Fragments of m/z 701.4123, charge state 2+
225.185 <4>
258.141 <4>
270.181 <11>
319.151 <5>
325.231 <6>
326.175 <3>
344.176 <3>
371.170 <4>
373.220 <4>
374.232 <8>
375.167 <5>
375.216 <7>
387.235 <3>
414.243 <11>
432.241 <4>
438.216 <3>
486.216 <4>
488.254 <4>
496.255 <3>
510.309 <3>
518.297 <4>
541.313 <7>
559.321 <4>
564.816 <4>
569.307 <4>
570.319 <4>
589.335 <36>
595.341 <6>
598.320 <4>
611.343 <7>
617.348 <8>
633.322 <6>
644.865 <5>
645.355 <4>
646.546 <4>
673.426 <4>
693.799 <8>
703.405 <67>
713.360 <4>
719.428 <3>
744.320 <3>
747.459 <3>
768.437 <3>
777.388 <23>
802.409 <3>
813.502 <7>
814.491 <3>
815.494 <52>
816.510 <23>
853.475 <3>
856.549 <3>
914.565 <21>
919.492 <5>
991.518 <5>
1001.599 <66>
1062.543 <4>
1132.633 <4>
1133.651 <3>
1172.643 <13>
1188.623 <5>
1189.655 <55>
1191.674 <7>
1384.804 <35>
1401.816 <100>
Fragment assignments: 270.181 -> b3+, 375.167 -> internal-VGMS, 488.254 -> b5+, 518.297 -> y3+, 541.313 -> b10-NH3++, 569.307 -> b6-H2O+, 589.335 -> y4+, 595.341 -> y10++, 644.865 -> y11++, 813.502 -> b8+, 815.494 -> y6+, 914.565 -> y7+, 1001.599 -> y8+, 1132.633 -> y9+, 1172.643 -> y10-NH3+, 1189.655 -> y10+, 1401.816 -> precursor+
Potential peptides:
1. LVGMSVLLAK[+86.0368]ER, 85%
2. something unlisted, 15%
Modified residues: hydroxyisobutyrylation on K10
Chemical formula: C62H112N16O18S
Precursor mass error: +2.8 ppm
Explained intensity: 53%
Cleavages seen: 8 of 11
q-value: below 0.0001
Protein match: Vacuolar protein-sorting-associated protein 36 (Vps36, Q91XD6)
Residues: 345-356
Protein's organism: Mus musculus
Stretches of unproven order: K10-R12

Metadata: The sample was taken from Mus musculus. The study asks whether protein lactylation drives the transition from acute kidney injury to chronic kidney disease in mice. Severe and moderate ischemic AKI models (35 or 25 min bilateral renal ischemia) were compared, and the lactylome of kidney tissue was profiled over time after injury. Conditions of this sample: material: kidney. Protease used: trypsin. The instrument used was timsTOF Pro. The software merged each recognised isotope cluster into one peak at charge 1.